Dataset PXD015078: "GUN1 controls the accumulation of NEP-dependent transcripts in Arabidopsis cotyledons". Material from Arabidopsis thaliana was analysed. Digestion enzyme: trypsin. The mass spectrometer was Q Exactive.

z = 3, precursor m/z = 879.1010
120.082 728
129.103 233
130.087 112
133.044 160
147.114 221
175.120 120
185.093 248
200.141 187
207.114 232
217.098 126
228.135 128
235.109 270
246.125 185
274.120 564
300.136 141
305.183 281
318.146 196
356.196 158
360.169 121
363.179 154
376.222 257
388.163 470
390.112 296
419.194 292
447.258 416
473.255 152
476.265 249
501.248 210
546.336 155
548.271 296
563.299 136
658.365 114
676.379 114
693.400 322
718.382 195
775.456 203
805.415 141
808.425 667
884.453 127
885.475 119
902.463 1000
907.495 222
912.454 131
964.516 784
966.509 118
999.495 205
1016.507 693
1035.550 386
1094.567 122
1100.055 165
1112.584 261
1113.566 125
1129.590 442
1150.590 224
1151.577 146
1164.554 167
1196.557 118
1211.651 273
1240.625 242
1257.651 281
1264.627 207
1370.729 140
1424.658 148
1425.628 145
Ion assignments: imm(F) = 120.08; y1-H2O = 129.10; y1-NH3 = 130.09; imm(C(cam)) = 133.04; y1 = 147.11; y2-H2O = 200.14; a2 = 207.11; b2-H2O = 217.10; int AGV = 228.14; b2 = 235.11; y3 = 305.18; b3-H2O = 318.15; int PAGH = 363.18; y4 = 376.22; int C[Carbamidomethyl]ND = 390.11; b4-H2O = 419.19; y5 = 447.26; int PAGHI = 476.27; int PAGHIS = 563.30; y7 = 693.40; y8 = 808.43; y9 = 907.50; y10 = 964.52; b10 = 999.50; y11 = 1035.55; b11-H2O = 1094.57; y22 2+ = 1100.06; b11 = 1112.58; y12 = 1150.59; b12 = 1211.65; y13 = 1264.63; y14 = 1424.66
Best hit: FSTTPAGHISIVC[Carbamidomethyl]NDAGVDFVAASAK, 0.99
PTMs: carbamidomethylation on C13
Elemental formula: C115H179N31O38S
Calculated monoisotopic mass: 2634.2748 Da
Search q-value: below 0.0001
Observed mass: 2634.281 Da
Stretches of unproven order: F1-S2, P5-S10, F20-V21, S24-A25